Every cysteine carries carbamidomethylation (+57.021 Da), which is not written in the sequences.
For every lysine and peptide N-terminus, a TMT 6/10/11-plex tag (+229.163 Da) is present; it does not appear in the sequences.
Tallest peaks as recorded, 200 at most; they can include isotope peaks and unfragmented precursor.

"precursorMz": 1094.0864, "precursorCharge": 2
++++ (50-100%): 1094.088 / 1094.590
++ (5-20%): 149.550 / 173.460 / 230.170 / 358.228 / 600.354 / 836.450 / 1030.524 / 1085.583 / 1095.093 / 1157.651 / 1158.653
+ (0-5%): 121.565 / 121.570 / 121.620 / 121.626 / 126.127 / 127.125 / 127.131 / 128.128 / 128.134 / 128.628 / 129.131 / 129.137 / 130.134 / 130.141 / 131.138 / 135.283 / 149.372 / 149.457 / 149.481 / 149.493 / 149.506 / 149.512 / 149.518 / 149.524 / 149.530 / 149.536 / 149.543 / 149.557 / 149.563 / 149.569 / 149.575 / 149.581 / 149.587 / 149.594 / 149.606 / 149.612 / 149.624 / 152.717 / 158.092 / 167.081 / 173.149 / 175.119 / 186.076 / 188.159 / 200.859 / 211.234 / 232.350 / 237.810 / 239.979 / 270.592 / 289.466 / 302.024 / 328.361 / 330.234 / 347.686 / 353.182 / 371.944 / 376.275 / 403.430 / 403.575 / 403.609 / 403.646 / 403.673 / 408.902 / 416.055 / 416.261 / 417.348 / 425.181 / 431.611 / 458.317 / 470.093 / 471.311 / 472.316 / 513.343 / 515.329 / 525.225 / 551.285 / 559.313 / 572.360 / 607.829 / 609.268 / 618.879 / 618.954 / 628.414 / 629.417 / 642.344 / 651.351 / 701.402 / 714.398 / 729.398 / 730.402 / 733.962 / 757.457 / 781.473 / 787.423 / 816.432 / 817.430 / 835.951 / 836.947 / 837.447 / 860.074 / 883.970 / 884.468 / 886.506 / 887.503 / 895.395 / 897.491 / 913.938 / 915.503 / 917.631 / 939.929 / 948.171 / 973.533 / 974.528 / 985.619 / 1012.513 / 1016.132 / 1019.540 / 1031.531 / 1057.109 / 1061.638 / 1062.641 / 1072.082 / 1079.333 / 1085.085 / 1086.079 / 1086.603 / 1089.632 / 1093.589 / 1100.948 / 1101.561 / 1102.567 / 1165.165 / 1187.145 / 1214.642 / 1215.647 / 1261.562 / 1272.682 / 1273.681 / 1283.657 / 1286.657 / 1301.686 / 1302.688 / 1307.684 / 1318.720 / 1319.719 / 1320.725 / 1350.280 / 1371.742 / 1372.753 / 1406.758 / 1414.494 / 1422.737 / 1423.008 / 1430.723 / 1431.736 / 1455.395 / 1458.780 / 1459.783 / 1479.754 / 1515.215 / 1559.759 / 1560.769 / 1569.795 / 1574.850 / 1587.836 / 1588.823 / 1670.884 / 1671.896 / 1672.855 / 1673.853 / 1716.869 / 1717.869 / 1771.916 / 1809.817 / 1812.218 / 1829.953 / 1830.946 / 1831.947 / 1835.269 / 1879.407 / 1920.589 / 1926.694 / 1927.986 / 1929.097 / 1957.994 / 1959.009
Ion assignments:
reporter: 126.127
reporter: 127.125
reporter: 127.131
reporter: 128.128
reporter: 128.134
reporter: 129.131
reporter: 129.137
reporter: 130.134
reporter: 130.141
reporter: 131.138
y1-NH3: 158.092
y1: 175.119
cleaved tag: 230.170
a1: 330.234
b1: 358.228
y3: 416.261
b2: 471.311
b2 iso1: 472.316
y4: 515.329
a3: 572.360
b3: 600.354
y5: 628.414
y5 iso1: 629.417
a4: 701.402
b4: 729.398
b4 iso1: 730.402
y6: 757.457
b5: 816.432
b5 iso1: 817.430
y7: 886.506
a6: 887.503
b6-H2O: 897.491
b6: 915.503
y8: 973.533
y8 iso1: 974.528
b7-H2O: 1012.513
b7: 1030.524
b7 iso1: 1031.531
p-H2O^2: 1085.085
p-NH3^2: 1085.583
p-NH3^2 iso1: 1086.079
y9: 1086.603
p^2: 1094.088
p^2 iso1: 1094.590
p^2 iso2: 1095.093
b8: 1101.561
b8 iso1: 1102.567
y10: 1157.651
y10 iso1: 1158.653
b9: 1214.642
b9 iso1: 1215.647
y11: 1272.682
a10: 1273.681
b10-H2O: 1283.657
b10: 1301.686
b10 iso1: 1302.688
y12: 1371.742
y12 iso1: 1372.753
b11: 1430.723
b11 iso1: 1431.736
y13: 1458.780
y13 iso1: 1459.783
b12: 1559.759
b12 iso1: 1560.769
y14-H2O: 1569.795
y14: 1587.836
b13: 1672.855
b13 iso1: 1673.853
y15: 1716.869
y15 iso1: 1717.869
b14: 1771.916
y16: 1829.953
y16 iso1: 1830.946
y16 iso2: 1831.947
Peptide candidates:
1) QLEESVDALSEELVQLR | 0.99
PTMs: only the fixed ones | Chemical formula: C91[13C]4H160N23[15N]O34 | Monoisotopic mass: 2186.1633 Da | Precursor error: -2.3 ppm | Bonds covered: 15 of 16 | Species: Homo sapiens | Precursor neutral mass: 2186.158 Da | Stretches of unproven order: Q15-L16

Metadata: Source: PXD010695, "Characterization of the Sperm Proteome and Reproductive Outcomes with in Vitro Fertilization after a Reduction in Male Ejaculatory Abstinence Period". The specimen is from Homo sapiens. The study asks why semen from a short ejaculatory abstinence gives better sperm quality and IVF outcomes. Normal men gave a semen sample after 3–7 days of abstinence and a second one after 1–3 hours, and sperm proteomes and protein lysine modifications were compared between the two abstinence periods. Recorded for this sample: material: sperm from semen; clinical group: normal. The proteins had been digested by trypsin. Note that the data were acquired on Orbitrap Fusion with HCD fragmentation.